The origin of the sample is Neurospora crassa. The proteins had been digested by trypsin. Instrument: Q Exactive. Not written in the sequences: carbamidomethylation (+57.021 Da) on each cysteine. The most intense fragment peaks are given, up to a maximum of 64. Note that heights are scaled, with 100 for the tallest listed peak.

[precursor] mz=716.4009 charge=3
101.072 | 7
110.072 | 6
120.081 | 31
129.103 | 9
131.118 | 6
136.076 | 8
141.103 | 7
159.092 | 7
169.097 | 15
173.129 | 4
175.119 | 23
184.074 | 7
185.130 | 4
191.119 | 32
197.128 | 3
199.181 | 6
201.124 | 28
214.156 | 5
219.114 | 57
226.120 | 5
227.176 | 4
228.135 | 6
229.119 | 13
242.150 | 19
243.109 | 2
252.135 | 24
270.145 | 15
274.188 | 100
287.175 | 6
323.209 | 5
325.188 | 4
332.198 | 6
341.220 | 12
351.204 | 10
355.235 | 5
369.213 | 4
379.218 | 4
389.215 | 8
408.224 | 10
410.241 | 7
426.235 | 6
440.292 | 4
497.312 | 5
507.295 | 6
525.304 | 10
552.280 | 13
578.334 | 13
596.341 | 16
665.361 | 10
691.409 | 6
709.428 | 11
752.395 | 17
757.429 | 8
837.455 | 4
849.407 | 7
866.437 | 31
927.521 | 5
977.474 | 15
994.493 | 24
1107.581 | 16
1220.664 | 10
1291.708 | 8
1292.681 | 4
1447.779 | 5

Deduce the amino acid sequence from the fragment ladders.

Precursor m/z = 716.4009, charge = 3+, neutral mass = 2146.181 Da.

The y series is read from the C-terminus and starts from water plus a proton (19.018):
y1 175.119: +156.101 = R
y2 274.188: +99.069 = V
y3 389.215: +115.027 = D
y4 552.280: +163.065 = Y
y5 665.361: +113.081 = L/I
y6 752.395: +87.034 = S
y7 866.437: +114.042 = N
y8 994.493: +128.056 = Q
y9 1107.581: +113.088 = L/I
y10 1220.664: +113.083 = L/I
y11 1291.708: +71.044 = A
y13 1447.779: +156.071 = a gap that may be G + V (this step gives no order)
Taking the last y ion from MH+ leaves 699.41 = a gap of unknown composition

b series from the N-terminal end, starting value H+ (1.007):
b2 219.114: +218.107 = a gap that may be A + F (this step gives no order)
b3 332.198: +113.084 = L/I
b? 757.429: +425.231 = a gap of unknown composition
b? 927.521: +170.092 = a gap that may be A + V, or G + L/I (this step gives no order)

Across the two ladders, b 332.198 to the complement of y 1447.779: 368.22 = a gap of unknown composition
Across the two ladders, b 757.429 to the complement of y 1447.779: 57.01 = G
Across the two ladders, b 757.429 to the complement of y 1291.708: 99.06 = V

Putting the steps together: <gap 218.107>L<gap 368.22>GVALLQNSLYDVR. This is not a full sequence. L is written for L/I.

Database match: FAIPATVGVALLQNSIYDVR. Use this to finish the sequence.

FA weighs 218.106, for the gap of 218.107.
PATV weighs 368.206, for the gap of 368.22.
Calculated mass 2146.179 Da; observed 2146.181 Da.

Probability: 99%
Matched peaks: {"Imm-Q": 101.07, "Imm-F": 120.08, "Imm-Y": 136.08, "internal-PA-CO": 141.10, "internal-PA": 169.10, "internal-TV-CO": 173.13, "y1": 175.12, "internal-AI": 185.13, "a2": 191.12, "internal-LL-CO": 199.18, "internal-TV": 201.12, "internal-LQ-CO": 214.16, "b2": 219.11, "internal-LL": 227.18, "internal-GVA": 228.14, "internal-LQ": 242.15, "internal-QN": 243.11, "internal-PAT-H2O": 252.14, "internal-PAT": 270.15, "y2": 274.19, "b3": 332.20, "internal-GVAL": 341.22, "internal-LLQ": 355.24, "internal-PATV": 369.21, "y3": 389.22, "internal-PATVG": 426.24, "internal-PATVGV": 525.30, "y4": 552.28, "y5": 665.36, "y6": 752.40, "b8": 757.43, "y7-NH3": 849.41, "y7": 866.44, "b10": 927.52, "y8-NH3": 977.47, "y8": 994.49, "y9": 1107.58, "y10": 1220.66, "y11": 1291.71, "y13": 1447.78}